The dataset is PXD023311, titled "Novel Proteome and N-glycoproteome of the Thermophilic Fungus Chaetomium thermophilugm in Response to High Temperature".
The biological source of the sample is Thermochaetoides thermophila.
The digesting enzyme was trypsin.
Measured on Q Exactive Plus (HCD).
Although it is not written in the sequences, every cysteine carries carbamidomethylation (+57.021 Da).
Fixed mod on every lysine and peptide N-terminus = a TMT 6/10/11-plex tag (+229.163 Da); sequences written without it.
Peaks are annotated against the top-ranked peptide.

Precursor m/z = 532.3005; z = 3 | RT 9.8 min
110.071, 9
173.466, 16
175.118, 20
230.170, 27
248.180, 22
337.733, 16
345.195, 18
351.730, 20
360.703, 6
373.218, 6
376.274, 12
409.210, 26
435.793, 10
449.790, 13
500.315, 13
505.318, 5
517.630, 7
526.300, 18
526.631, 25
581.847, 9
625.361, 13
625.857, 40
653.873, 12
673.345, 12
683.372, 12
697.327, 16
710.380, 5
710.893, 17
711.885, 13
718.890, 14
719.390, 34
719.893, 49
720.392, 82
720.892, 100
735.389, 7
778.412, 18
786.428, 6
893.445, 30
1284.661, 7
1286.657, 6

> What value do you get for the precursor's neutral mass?
1593.880 Da, from (m/z − 1.00728) × 3.

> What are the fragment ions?
625.86  y9++
893.45  y8+
230.17  cleaved tag
526.63  precursor-NH3+++
175.12  y1+
351.73  b2++
345.20  b1+
526.30  precursor-H2O+++
710.89  b9++
697.33  y6+
625.36  b7++
500.32  b5++
449.79  b4++
653.87  b8++
581.85  b6++

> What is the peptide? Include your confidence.
* DKPVTYSGNR (prob. 0.99)

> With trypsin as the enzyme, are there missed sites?
None present.

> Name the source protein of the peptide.
Protein disulfide-isomerase (CTHT_0067360, G0SGS2, Chaetomium thermophilum), residues 442 to 451.

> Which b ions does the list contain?
b1, b2, b4, b5, b6, b7, b8 and b9.

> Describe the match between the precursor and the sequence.
m/z calculated: 532.3033. Resulting error: -5.2 ppm.